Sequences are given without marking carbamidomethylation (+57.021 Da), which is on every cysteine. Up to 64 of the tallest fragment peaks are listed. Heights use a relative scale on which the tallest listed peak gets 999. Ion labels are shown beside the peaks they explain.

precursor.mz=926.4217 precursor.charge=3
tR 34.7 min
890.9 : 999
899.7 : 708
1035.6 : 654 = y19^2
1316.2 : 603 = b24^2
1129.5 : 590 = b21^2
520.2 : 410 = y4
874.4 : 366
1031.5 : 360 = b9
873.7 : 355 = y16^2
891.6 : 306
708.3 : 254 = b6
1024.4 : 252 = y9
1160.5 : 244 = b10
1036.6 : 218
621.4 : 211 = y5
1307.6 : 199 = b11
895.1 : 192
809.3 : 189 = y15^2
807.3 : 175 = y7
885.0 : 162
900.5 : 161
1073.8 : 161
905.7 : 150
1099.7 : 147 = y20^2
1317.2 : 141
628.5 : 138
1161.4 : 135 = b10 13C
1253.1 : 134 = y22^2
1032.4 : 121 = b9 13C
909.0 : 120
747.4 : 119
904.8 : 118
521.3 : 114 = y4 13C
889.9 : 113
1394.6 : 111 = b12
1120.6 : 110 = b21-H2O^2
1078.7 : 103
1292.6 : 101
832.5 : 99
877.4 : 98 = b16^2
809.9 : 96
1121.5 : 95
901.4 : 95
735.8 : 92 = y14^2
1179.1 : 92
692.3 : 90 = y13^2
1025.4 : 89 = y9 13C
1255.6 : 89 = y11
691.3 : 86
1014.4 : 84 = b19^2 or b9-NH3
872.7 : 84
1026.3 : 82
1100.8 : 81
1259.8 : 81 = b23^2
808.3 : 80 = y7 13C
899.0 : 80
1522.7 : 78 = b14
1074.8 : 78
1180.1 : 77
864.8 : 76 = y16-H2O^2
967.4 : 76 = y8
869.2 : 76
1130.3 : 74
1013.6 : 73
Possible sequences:
#1 GSQFCQPLLEFSGACAGCGETPYIK	0.99
Mods: only the fixed ones
Calculated mass: 2776.2295 Da
Explained intensity: 53%
Bond coverage: 15 of 24
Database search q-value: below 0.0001
Organism: Eubacterium limosum
Residues the ladder does not order: G1-Q3, F4-C5, P7-L9, G13-A14, C15-A16, G19-E20, P22-Y23

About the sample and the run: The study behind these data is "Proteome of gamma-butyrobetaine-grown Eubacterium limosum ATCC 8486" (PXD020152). Biological source: Eubacterium limosum. Experimental condition: strain: ATCC 8486; genome: CP019962.1; material: cells; treatment: gamma-butyrobetaine as growth substrate; dose: 50 mM; medium: defined anaerobic low salt medium. The proteins underwent trypsin digestion. Source instrument: Orbitrap Fusion. Fragment m/z values are accurate only to about 0.5.